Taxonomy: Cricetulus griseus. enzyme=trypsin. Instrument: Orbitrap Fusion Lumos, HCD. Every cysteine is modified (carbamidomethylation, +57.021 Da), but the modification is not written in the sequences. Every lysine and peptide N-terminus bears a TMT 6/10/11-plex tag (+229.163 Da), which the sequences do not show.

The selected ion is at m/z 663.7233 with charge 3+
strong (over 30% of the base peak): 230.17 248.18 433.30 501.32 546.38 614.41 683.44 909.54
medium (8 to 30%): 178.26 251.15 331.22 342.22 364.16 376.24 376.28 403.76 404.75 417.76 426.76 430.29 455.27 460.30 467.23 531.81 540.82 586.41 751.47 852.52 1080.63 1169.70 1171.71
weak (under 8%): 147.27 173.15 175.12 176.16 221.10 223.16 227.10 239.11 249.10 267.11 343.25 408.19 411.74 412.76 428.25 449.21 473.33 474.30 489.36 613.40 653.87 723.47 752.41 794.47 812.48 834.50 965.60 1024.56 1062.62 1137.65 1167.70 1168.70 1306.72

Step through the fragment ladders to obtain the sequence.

Precursor at m/z 663.7233 and 3+, hence neutral mass 1988.148 Da.

The y ions, taken from the C-terminus, build up from water plus a proton (19.018):
y1 376.28: +357.26 = K(+229.16)
y2 433.30: +57.02 = G
y3 546.38: +113.08 = L/I
y4 683.44: +137.06 = H
y5 812.48: +129.04 = E
y6 909.54: +97.06 = P
y7 1024.56: +115.02 = D
y8 1137.65: +113.09 = L/I
MH+ - last y ion: 851.51 = residues left unassigned

b ions read from the N-terminal end; the starting point is a proton (1.007):
b1 331.22: +330.21 = T with the terminal +229.16
b2 430.29: +99.07 = V
b3 501.32: +71.03 = A
b4 614.41: +113.09 = L/I
b5 751.47: +137.06 = H
b6 852.52: +101.05 = T
b7 965.60: +113.08 = L/I
b8 1080.63: +115.03 = D
b10 1306.72: +226.09 = a gap that fits E + P (order open)

The matching peptide is TVAIHTLDPEHLGK; 1988.146 Da is its calculated mass. Caveat: nothing in these steps tells L from I.

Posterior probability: 0.99
Ion assignments:
HT-H2O internal: 221.10
IH-CO internal: 223.16
PE internal: 227.10
cleaved tag: 230.17
HT internal: 239.11
EH-H2O internal: 249.10
IH internal: 251.15
EH internal: 267.11
b1: 331.22
y4²⁺: 342.22
PEH internal: 364.16
b5²⁺: 376.24
y1: 376.28
b6-H2O²⁺: 417.76
b6²⁺: 426.76
b2: 430.29
y2: 433.30
y6²⁺: 455.27
HTLD internal: 467.23
a3: 473.33
b7-H2O²⁺: 474.30
b3: 501.32
b8-H2O²⁺: 531.81
b8²⁺: 540.82
y3: 546.38
a4: 586.41
b4: 614.41
b10²⁺: 653.87
y4: 683.44
a5: 723.47
b5: 751.47
y5-H2O: 794.47
y5: 812.48
b6-H2O: 834.50
b6: 852.52
y6: 909.54
b7: 965.60
y7: 1024.56
b8-H2O: 1062.62
b8: 1080.63
y8: 1137.65
b10: 1306.72